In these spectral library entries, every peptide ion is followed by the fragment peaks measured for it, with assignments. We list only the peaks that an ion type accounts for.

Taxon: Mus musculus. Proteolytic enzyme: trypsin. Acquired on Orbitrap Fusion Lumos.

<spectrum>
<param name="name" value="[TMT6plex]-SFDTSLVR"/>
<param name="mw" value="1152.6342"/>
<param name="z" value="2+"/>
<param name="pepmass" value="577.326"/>
<ions>
<Peak mz="120.081" intensity="33" ion="imm F"/>
<Peak mz="158.093" intensity="21" ion="y1-NH3"/>
<Peak mz="175.119" intensity="100" ion="y1"/>
<Peak mz="230.171" intensity="95" ion="tag ion"/>
<Peak mz="257.161" intensity="19" ion="y2-NH3"/>
<Peak mz="274.188" intensity="8" ion="y2"/>
<Peak mz="289.208" intensity="11" ion="a1"/>
<Peak mz="317.203" intensity="21" ion="b1"/>
<Peak mz="464.271" intensity="11" ion="b2"/>
<Peak mz="474.303" intensity="7" ion="y4"/>
<Peak mz="568.320" intensity="6" ion="parent-H2O++"/>
<Peak mz="575.352" intensity="80" ion="y5"/>
<Peak mz="579.298" intensity="63" ion="b3"/>
<Peak mz="662.336" intensity="9" ion="b4-H2O"/>
<Peak mz="680.346" intensity="27" ion="b4"/>
<Peak mz="690.379" intensity="8" ion="y6"/>
<Peak mz="739.384" intensity="16" ion="a5"/>
<Peak mz="749.368" intensity="29" ion="b5-H2O"/>
<Peak mz="767.378" intensity="75" ion="b5"/>
<Peak mz="837.446" intensity="9" ion="y7"/>
<Peak mz="852.467" intensity="17" ion="a6"/>
<Peak mz="862.452" intensity="11" ion="b6-H2O"/>
<Peak mz="880.462" intensity="29" ion="b6"/>
</ions>
</spectrum>
Assignment confidence: near certain, 99%

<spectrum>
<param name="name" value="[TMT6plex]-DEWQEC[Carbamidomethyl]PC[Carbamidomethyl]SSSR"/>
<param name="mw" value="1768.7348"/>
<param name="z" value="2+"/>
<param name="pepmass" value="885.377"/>
<ions>
<Peak mz="133.043" intensity="28" ion="imm C(cam)"/>
<Peak mz="159.092" intensity="31" ion="imm W"/>
<Peak mz="175.119" intensity="45" ion="y1"/>
<Peak mz="230.170" intensity="59" ion="tag ion"/>
<Peak mz="345.197" intensity="70" ion="b1"/>
<Peak mz="446.246" intensity="35" ion="a2"/>
<Peak mz="474.240" intensity="100" ion="b2"/>
<Peak mz="632.327" intensity="33" ion="a3"/>
<Peak mz="660.318" intensity="59" ion="b3"/>
<Peak mz="676.275" intensity="42" ion="y6-NH3"/>
<Peak mz="693.297" intensity="37" ion="y6"/>
<Peak mz="788.377" intensity="31" ion="b4"/>
<Peak mz="853.329" intensity="59" ion="y7"/>
<Peak mz="917.417" intensity="58" ion="b5"/>
<Peak mz="1077.453" intensity="35" ion="b6"/>
</ions>
</spectrum>
Assignment confidence: near certain, 99%

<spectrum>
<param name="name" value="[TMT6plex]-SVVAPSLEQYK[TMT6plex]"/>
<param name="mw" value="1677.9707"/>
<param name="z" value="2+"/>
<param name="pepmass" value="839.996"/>
<ions>
<Peak mz="136.076" intensity="4" ion="imm Y"/>
<Peak mz="167.082" intensity="4" ion="internal-PS-H2O"/>
<Peak mz="185.092" intensity="7" ion="internal-PS"/>
<Peak mz="230.171" intensity="100" ion="tag ion"/>
<Peak mz="256.130" intensity="3" ion="internal-APS"/>
<Peak mz="258.109" intensity="3" ion="internal-EQ"/>
<Peak mz="280.166" intensity="6" ion="internal-PSL-H2O"/>
<Peak mz="289.208" intensity="18" ion="a1"/>
<Peak mz="298.177" intensity="5" ion="internal-PSL"/>
<Peak mz="317.203" intensity="74" ion="b1"/>
<Peak mz="376.277" intensity="38" ion="y1"/>
<Peak mz="388.277" intensity="40" ion="a2"/>
<Peak mz="398.261" intensity="8" ion="b2-H2O"/>
<Peak mz="416.272" intensity="95" ion="b2"/>
<Peak mz="427.220" intensity="10" ion="internal-PSLE"/>
<Peak mz="487.345" intensity="22" ion="a3"/>
<Peak mz="515.340" intensity="91" ion="b3"/>
<Peak mz="539.340" intensity="31" ion="y2"/>
<Peak mz="555.278" intensity="6" ion="internal-PSLEQ"/>
<Peak mz="558.383" intensity="9" ion="a4"/>
<Peak mz="586.378" intensity="58" ion="b4"/>
<Peak mz="649.389" intensity="3" ion="y3-H2O"/>
<Peak mz="650.373" intensity="10" ion="y3-NH3"/>
<Peak mz="667.399" intensity="22" ion="y3"/>
<Peak mz="718.342" intensity="3" ion="internal-PSLEQY"/>
<Peak mz="742.468" intensity="2" ion="a6"/>
<Peak mz="752.452" intensity="3" ion="b6-H2O"/>
<Peak mz="770.463" intensity="11" ion="b6"/>
<Peak mz="778.431" intensity="3" ion="y4-H2O"/>
<Peak mz="796.442" intensity="15" ion="y4"/>
<Peak mz="855.552" intensity="3" ion="a7"/>
<Peak mz="883.547" intensity="5" ion="b7"/>
<Peak mz="909.526" intensity="9" ion="y5"/>
<Peak mz="996.558" intensity="8" ion="y6"/>
<Peak mz="1012.590" intensity="8" ion="b8"/>
<Peak mz="1075.599" intensity="4" ion="y7-H2O"/>
<Peak mz="1076.589" intensity="3" ion="y7-NH3"/>
<Peak mz="1093.611" intensity="42" ion="y7"/>
<Peak mz="1140.647" intensity="4" ion="b9"/>
<Peak mz="1164.648" intensity="17" ion="y8"/>
<Peak mz="1263.717" intensity="6" ion="y9"/>
</ions>
</spectrum>
Assignment confidence: near certain, 99%

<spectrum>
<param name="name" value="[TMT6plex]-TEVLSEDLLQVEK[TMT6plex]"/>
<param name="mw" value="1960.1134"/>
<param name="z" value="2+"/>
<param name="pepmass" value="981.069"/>
<ions>
<Peak mz="230.171" intensity="100" ion="tag ion"/>
<Peak mz="331.219" intensity="22" ion="b1"/>
<Peak mz="376.277" intensity="42" ion="y1"/>
<Peak mz="432.266" intensity="18" ion="a2"/>
<Peak mz="460.261" intensity="48" ion="b2"/>
<Peak mz="505.320" intensity="20" ion="y2"/>
<Peak mz="531.333" intensity="12" ion="a3"/>
<Peak mz="559.330" intensity="31" ion="b3"/>
<Peak mz="672.412" intensity="27" ion="b4"/>
<Peak mz="759.441" intensity="13" ion="b5"/>
<Peak mz="1003.517" intensity="40" ion="b7"/>
<Peak mz="1116.600" intensity="16" ion="b8"/>
</ions>
</spectrum>
Assignment confidence: near certain, 99%